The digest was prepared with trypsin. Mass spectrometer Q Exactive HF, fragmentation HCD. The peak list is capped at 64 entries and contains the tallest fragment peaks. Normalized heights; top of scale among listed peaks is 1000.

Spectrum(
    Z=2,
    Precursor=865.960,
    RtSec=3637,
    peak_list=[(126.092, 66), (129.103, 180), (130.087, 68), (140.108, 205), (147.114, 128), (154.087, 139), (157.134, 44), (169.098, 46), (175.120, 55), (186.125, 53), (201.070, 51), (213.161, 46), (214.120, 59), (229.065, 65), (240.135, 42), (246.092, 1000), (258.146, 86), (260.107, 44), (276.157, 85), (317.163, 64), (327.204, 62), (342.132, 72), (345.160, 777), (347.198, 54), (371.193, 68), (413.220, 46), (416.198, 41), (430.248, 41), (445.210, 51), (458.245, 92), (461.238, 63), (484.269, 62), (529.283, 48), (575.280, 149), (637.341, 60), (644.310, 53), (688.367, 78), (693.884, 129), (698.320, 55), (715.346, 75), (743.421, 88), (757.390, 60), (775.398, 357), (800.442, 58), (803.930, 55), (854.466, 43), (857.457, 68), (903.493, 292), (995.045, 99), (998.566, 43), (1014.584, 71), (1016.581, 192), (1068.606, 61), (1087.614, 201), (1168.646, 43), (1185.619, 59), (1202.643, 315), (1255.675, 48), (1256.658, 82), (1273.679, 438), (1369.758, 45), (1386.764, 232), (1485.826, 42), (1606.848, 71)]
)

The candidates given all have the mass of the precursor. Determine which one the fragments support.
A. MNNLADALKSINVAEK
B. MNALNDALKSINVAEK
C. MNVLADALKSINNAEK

C

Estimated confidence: near certain
Peak assignments: b2 (246.092); b3 (345.160); y12 (1273.679); y7 (775.398); y11 (1202.643); y8 (903.493); y13 (1386.764); y10 (1087.614); y9 (1016.581); y1-H2O (129.103); y5 (575.280); y13++ (693.884); y1 (147.114); b4 (458.245); y14++ (743.421); y2-H2O (258.146); y2 (276.157); y12-NH3 (1256.658); y6 (688.367); b7 (715.346); y1-NH3 (130.087); p-NH3++ (857.457); int LADA (371.193); b2-NH3 (229.065); a3 (317.163); y4 (461.238); int NVL (327.204); y12++ (637.341); y7-H2O (757.390); int NV (214.120); y11-NH3 (1185.619); y15++ (800.442); b7-NH3 (698.320); y3 (347.198); b6 (644.310); int NV-CO (186.125); b5 (529.283); y12-H2O (1255.675); int VL (213.161); y9-H2O (998.566); y14 (1485.826); a4 (430.248)